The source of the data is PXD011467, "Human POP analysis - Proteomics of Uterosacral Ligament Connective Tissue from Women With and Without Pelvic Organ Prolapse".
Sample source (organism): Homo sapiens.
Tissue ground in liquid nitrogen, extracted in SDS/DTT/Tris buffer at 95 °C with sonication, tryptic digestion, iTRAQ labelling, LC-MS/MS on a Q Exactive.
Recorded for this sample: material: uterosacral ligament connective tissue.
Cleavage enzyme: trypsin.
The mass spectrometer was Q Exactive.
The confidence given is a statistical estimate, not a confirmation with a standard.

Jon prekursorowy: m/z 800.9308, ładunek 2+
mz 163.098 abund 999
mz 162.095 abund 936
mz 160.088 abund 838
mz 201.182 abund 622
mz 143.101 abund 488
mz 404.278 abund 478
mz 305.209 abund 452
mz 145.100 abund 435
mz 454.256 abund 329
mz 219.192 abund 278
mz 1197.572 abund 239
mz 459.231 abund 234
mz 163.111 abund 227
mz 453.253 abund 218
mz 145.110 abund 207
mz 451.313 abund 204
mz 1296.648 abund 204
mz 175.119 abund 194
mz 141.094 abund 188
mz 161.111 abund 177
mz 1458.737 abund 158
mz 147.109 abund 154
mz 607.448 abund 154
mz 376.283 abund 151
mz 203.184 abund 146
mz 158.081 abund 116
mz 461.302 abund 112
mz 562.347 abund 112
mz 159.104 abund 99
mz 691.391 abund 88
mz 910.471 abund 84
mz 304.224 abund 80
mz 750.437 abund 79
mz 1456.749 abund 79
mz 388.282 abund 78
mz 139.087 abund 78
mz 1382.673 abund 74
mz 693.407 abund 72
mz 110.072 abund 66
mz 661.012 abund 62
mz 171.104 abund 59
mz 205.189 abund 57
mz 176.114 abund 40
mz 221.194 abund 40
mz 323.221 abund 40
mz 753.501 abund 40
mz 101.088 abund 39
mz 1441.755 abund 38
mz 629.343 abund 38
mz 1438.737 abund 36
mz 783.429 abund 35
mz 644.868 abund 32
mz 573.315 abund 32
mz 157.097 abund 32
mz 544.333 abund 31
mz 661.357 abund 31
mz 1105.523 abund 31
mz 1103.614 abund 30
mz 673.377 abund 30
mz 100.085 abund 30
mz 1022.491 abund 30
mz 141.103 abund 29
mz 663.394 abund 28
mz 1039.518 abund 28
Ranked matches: {"[iTRAQ8plex]-VGTEC[Carbamidomethyl]GNQK[iTRAQ8plex]": "99%"}
Mods: an iTRAQ 8-plex tag on the N-terminus, carbamidomethylation on C5 and an iTRAQ 8-plex tag on K9
Elemental formula: C52[13C]14H113N19[15N]2O22S
Calculated mass: 1599.8500 Da
Share of listed intensity explained: 20%
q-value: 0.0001
Protein match: Filamin-A (FLNA, P21333)
Residues: 570-578
Stretches of unproven order: none
Annotation: y1 451.31, y3 693.41, y4 750.44, y5 910.47, y6 1039.52, y8 1197.57, b1 404.28, b2 461.30, b3 562.35, b4 691.39, b7 1022.49, b3-H2O 544.33, b4-H2O 673.38, a1 376.28, a4 663.39, intact tag 305.21